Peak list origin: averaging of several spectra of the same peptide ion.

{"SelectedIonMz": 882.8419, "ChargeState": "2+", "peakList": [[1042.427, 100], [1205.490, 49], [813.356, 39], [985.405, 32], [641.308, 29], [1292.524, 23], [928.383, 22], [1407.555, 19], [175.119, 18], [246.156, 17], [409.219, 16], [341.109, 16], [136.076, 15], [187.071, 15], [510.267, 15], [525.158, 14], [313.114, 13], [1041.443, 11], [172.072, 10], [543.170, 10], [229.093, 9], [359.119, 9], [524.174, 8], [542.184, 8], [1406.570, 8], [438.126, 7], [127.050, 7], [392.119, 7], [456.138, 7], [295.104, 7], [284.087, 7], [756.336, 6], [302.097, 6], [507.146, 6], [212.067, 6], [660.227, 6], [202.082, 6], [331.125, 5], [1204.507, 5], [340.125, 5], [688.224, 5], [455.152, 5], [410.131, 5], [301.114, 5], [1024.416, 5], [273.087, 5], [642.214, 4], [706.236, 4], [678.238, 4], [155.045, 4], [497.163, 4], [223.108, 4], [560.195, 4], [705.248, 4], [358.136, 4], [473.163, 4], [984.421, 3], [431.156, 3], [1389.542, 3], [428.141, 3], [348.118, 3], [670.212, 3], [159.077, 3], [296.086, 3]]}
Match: GNGEDSYGGN[+0.9840]GDMTYAR [very strong]
PTMs: deamidation on N10 | Elemental formula: C70H101N21O31S | Share of listed intensity explained: 77% | Order not shown by the fragments: G1-N2
Explained peaks: 1042.427 y10; 1205.490 y11; 813.356 y7; 985.405 y9; 641.308 y5; 1292.524 y12; 928.383 y8; 1407.555 y13; 175.119 y1; 246.156 y2; 409.219 y3; 341.109 b4-NH3; 136.076 imm Y; 187.071 internal-GE; 510.267 y4; 172.072 b2; 543.170 b6-NH3; 229.093 b3; 542.184 b6-H2O; 456.138 b5-NH3; 284.087 internal-GED-H2O; 756.336 y6; 302.097 internal-GED; 212.067 b3-NH3; 340.125 b4-H2O; 455.152 b5-H2O; 301.114 internal-NGE; 1024.416 y10-H2O; 706.236 b7-NH3; 155.045 b2-NH3; 560.195 b6; 705.248 b7-H2O; 358.136 b4; 473.163 b5; 1389.542 y13-H2O; 348.118 internal-DMT; 159.077 internal-GE-CO

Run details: The biological material was derived from Escherichia coli. Fragmented by HCD.